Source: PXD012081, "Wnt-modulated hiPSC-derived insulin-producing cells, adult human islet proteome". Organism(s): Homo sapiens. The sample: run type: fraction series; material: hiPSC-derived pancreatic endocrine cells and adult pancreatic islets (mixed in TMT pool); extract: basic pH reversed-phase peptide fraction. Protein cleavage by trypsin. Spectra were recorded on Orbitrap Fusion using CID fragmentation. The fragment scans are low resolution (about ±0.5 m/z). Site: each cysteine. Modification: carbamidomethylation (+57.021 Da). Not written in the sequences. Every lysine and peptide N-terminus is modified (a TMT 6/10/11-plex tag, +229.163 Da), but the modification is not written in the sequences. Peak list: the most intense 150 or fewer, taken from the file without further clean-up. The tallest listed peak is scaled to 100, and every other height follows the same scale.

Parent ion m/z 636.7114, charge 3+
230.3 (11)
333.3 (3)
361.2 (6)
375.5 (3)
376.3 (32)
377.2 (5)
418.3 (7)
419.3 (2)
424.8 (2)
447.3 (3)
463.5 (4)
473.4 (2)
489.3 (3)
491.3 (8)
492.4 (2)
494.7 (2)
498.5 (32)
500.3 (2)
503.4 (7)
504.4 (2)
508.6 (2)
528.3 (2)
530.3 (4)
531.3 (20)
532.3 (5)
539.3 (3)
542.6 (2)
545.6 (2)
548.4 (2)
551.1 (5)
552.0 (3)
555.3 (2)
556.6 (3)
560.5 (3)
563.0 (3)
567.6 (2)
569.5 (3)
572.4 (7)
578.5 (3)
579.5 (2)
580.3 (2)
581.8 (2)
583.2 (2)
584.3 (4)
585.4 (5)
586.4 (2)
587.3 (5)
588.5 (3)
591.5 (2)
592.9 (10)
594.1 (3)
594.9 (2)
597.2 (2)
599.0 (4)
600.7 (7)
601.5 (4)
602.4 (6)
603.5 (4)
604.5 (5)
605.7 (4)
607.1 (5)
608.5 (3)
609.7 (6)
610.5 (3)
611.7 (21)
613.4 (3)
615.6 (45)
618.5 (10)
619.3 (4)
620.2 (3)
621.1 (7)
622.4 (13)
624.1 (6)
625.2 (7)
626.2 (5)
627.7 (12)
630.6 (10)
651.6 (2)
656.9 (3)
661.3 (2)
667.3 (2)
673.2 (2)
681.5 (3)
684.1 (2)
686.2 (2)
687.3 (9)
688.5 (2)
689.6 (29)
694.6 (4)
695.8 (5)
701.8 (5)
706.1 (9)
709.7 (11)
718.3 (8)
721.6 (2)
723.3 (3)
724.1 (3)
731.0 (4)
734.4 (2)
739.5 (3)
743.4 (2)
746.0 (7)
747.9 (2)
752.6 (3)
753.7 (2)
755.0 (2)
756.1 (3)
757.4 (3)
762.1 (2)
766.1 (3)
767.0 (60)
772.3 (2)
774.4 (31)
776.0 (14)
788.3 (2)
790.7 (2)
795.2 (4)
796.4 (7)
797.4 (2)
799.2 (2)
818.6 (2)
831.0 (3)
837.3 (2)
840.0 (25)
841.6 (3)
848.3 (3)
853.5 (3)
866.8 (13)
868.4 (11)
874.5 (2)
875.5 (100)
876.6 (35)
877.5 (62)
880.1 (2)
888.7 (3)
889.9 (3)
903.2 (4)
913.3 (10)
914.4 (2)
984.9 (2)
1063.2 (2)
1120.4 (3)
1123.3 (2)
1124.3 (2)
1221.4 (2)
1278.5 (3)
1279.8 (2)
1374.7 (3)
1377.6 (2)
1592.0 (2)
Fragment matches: [(767.0, "b10^2"), (376.3, "y1"), (498.5, "y4^2"), (774.4, "y10^2"), (689.6, "y8^2"), (611.7, "y6^2"), (531.3, "b3"), (709.7, "b9^2"), (687.3, "b5"), (491.3, "y2"), (418.3, "b2"), (746.0, "y9^2"), (361.2, "b1"), (532.3, "b3 iso1"), (377.2, "y1 iso1"), (492.4, "y2 iso1"), (688.5, "b5 iso1"), (419.3, "b2 iso1")]
Best hit: MGIVGPEFKDK
Certainty: very strong, 99%
PTMs: only the fixed ones
Chemical formula: C79[13C]12H149N16[15N]3O22S
Mass error: -1.8 ppm
Intensity explained: 28%
Backbone bonds with an ion: 7 of 10
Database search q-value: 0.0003
From protein: Plectin (PLEC, Q15149)
Position in protein: 4130-4140
Measured neutral mass: 1907.112 Da
Order not fixed by the main ion series: V4-G5, P6-E7, F8-K9